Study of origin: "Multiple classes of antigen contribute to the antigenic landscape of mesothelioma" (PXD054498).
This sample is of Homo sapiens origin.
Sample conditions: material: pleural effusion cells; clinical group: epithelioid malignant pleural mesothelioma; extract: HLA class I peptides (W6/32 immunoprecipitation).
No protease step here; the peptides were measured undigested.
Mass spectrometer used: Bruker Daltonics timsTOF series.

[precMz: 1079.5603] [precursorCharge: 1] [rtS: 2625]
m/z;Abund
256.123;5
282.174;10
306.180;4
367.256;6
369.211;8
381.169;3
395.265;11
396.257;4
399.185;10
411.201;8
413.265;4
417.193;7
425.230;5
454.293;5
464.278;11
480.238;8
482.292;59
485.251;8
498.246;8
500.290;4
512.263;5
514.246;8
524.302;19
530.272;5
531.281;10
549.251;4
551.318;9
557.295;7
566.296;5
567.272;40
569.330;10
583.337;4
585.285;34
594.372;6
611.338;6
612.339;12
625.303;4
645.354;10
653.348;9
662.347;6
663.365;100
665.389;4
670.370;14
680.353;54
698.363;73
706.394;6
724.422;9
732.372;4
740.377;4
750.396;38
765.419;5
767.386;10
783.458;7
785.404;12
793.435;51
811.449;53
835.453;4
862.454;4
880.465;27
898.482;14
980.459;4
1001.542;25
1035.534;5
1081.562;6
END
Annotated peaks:
  663.365 y6
  698.363 b7
  482.292 internal-PALLS
  680.353 b7-H2O
  811.449 b8
  793.435 b8-H2O
  567.272 b6-H2O
  750.396 y7
  585.285 b6
  880.465 b9-H2O
  670.370 a7
  898.482 b9
  395.265 internal-PALL
  282.174 internal-PAL
  645.354 y6-H2O
  514.246 b5
  369.211 internal-ISPA
  417.193 b4
  783.458 a8
  557.295 a6
  256.123 internal-SPA
Peptide: ESISPALLSY
Estimated confidence: confident, 99%
Modified residues: none; Formula: C49H78N10O17; Calculated mass: 1078.5546 Da; Intensity explained: 67%; Backbone bonds with an ion: 7 of 9; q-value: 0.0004; Protein's organism: Homo sapiens